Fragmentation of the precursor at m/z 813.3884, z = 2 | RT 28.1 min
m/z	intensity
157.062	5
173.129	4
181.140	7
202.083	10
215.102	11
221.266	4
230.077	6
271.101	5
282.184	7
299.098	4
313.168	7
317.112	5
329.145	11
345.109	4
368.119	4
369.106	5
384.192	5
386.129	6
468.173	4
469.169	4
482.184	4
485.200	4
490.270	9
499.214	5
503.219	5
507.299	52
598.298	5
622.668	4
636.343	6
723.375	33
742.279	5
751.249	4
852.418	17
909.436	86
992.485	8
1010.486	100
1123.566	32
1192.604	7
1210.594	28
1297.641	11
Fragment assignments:
m/z 181.140: y(1) +R(+6)
m/z 282.184: y(2) +T
m/z 507.299: y(4) +PQ
m/z 636.343: y(5) +E
m/z 723.375: y(6) +S
m/z 852.418: y(7) +E
m/z 909.436: y(8) +G
m/z 1010.486: y(9) +T
m/z 1123.566: y(10) +L
m/z 1210.594: y(11) +S
m/z 1297.641: y(12) +S
m/z 215.102: b(2) +VD
m/z 329.145: b(3) +N
m/z 503.219: b(5) +SS
m/z 490.270: y(4)-NH3
m/z 992.485: y(9)-H2O
m/z 1192.604: y(11)-H2O
m/z 485.200: b(5)-H2O
m/z 202.083: NS internal
m/z 230.077: DN internal
m/z 299.098: DNS-H2O internal
m/z 317.112: DNS internal
Possible sequences: {"VDNSSLTGESEPQTR(+6)": "confident, 99%"}
Modified residues: a heavy SILAC label on R15
Elemental formula: C58[13C]6H106N20O29
Theoretical neutral mass: 1624.7636 Da
Precursor mass error: -0.8 ppm
Explained intensity: 85%
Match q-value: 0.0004
Measured neutral mass: 1624.762 Da
Order not shown by the fragments: V1-D2, P12-Q13

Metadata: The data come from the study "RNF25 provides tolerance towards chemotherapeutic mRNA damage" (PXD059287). The sample material stems from Homo sapiens. Recorded for this sample: strain: HAP1; material: cells; dose: 5 µM; time: 4 hours; extract: diGly (ubiquitin remnant) peptide enrichment. Cleavage enzyme: trypsin. Spectra from Q Exactive Plus, fragmentation method HCD.